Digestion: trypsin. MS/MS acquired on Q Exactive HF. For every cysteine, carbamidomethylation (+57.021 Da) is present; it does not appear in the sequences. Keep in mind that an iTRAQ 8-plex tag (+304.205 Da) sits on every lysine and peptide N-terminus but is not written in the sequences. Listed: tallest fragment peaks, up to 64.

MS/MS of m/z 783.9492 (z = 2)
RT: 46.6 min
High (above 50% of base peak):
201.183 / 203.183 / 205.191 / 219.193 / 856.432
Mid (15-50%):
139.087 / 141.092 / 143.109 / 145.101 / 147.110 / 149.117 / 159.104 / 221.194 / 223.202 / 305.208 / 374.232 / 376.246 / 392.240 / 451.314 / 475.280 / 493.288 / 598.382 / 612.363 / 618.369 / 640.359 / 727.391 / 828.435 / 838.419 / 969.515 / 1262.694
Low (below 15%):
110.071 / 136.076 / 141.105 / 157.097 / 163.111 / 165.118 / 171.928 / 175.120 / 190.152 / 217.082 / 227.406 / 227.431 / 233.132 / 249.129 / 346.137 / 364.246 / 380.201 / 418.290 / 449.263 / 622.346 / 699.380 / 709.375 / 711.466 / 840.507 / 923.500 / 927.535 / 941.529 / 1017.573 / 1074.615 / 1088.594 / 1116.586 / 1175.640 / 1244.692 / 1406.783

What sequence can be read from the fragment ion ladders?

Precursor m/z 783.9492, charge 2+, neutral mass 1565.884 Da.

y series (read from the C-terminus; start 19.018, water plus a proton):
y1 451.314: +432.296 = K(+304.21)
y2 598.382: +147.068 = F
y3 711.466: +113.084 = L/I
y4 840.507: +129.041 = E
y5 927.535: +87.028 = S
y6 1074.615: +147.080 = F
Beyond the last y ion, up to the whole peptide (MH+): 492.28 = tentatively G + M, or S + T, after taking off the terminal +304.21, order unknown

Beginning at a proton (1.007), read the b ions from the N-terminus:
b1 392.240: +391.233 = S with the terminal +304.21
b2 493.288: +101.048 = T
b3 640.359: +147.071 = F
b4 727.391: +87.032 = S
b5 856.432: +129.041 = E
b6 969.515: +113.083 = L/I
b7 1116.586: +147.071 = F
Gap between the last b ion and the whole peptide (MH+, less water): 432.29 = K(+304.21)

The peptide matched here is STFSELFK; its mass is calculated as 1565.891 Da. These steps cannot tell L from I.

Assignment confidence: confident
Fragment ions: [(451.31, "y1"), (598.38, "y2"), (711.47, "y3"), (840.51, "y4"), (927.54, "y5"), (1074.62, "y6"), (1175.64, "y7"), (392.24, "b1"), (493.29, "b2"), (640.36, "b3"), (727.39, "b4"), (856.43, "b5"), (969.52, "b6"), (1116.59, "b7"), (475.28, "b2-H2O"), (622.35, "b3-H2O"), (709.38, "b4-H2O"), (838.42, "b5-H2O"), (364.25, "a1"), (612.36, "a3"), (828.44, "a5")]